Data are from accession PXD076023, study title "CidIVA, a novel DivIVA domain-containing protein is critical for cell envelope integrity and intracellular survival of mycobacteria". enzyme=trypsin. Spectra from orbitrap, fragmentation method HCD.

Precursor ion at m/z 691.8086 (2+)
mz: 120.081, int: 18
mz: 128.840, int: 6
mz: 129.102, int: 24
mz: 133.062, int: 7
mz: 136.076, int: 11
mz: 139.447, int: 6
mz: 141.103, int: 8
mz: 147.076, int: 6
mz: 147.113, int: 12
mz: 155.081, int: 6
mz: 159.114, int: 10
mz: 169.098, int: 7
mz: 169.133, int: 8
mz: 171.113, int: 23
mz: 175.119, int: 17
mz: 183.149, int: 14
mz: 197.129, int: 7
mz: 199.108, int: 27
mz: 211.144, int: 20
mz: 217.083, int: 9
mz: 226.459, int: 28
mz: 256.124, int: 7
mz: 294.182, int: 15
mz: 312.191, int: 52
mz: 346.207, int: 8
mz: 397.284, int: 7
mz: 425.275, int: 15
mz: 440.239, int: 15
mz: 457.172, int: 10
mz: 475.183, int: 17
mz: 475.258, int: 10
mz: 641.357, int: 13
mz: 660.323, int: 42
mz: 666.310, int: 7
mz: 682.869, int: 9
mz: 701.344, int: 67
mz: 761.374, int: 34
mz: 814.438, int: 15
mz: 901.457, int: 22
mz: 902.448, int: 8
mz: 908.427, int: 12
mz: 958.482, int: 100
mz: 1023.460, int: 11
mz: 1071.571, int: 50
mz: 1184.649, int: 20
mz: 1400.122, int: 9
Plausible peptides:
- (pyro)-QFTDFTGYQHR [99%]
Modified residues: cyclisation to pyroglutamate on the N-terminus; Molecular formula: C63H83N17O19; Precursor error: -1.8 ppm; Matched intensity: 21%; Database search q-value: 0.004; Neutral mass: 1381.603 Da
Peak assignments: {"y5": 660.323, "y6": 761.374, "imm. F": 120.081, "b4": 475.183, "y1": 175.119, "y3": 440.239, "y8": 1023.460, "imm. Y": 136.076, "b4-H2O": 457.172}
Likely interfering peptide: TPLLGSLPEEAQK, 2+, precursor 691.88. Ions: y1 147.113, b2 199.108, b3 312.191, y3 346.207, b4 425.275, y6 701.344, y7 814.438, y9 958.482, y10 1071.571, y11 1184.649